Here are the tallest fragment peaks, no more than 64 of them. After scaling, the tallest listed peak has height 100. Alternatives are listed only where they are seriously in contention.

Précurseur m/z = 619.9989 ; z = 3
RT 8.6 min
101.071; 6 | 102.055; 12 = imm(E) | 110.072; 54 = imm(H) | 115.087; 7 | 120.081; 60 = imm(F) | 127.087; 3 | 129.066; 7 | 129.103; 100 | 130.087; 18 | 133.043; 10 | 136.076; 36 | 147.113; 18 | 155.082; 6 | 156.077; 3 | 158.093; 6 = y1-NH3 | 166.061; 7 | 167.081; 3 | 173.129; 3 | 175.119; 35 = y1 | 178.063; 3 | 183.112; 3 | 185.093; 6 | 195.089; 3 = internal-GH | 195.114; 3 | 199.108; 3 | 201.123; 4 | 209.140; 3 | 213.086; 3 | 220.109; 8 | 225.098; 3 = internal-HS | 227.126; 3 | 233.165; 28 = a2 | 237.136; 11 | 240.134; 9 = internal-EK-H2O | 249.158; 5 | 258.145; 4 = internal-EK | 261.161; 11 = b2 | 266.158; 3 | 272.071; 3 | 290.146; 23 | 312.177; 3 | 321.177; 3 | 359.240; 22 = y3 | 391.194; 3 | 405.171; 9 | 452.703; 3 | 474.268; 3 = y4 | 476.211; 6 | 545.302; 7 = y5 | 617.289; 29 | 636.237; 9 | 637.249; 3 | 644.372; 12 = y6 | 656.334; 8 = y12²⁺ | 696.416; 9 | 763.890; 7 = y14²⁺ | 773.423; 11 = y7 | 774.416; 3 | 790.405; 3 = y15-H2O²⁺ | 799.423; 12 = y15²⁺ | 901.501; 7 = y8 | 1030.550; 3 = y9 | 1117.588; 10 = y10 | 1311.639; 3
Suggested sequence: FLASKGHSEKEVADAIR
Posterior probability: 0.99
PTMs: none
Molecular formula: C81H132N24O26
Monoisotopic mass: 1856.9745 Da
Precursor error: +0.2 ppm
Matched intensity: 46%
Backbone bonds with an ion: 12 of 16
Protein match: 45 kDa calcium-binding protein (SDF4, Q9BRK5)
Taxon: Homo sapiens
Order not fixed by the main ion series: F1-L2, S4-K5, G6-H7, A15-I16

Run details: Organism: Homo sapiens. Culture supernatant (secretome) of primary HUVECs, protein digestion, shotgun LC-MS/MS on a Q Exactive orbitrap. The sample: strain: HUVEC (primary human umbilical vein endothelial cells); treatment: untreated; method: shotgun LC-MS/MS, Q Exactive. Proteins were subjected to digestion with trypsin. These are HCD spectra.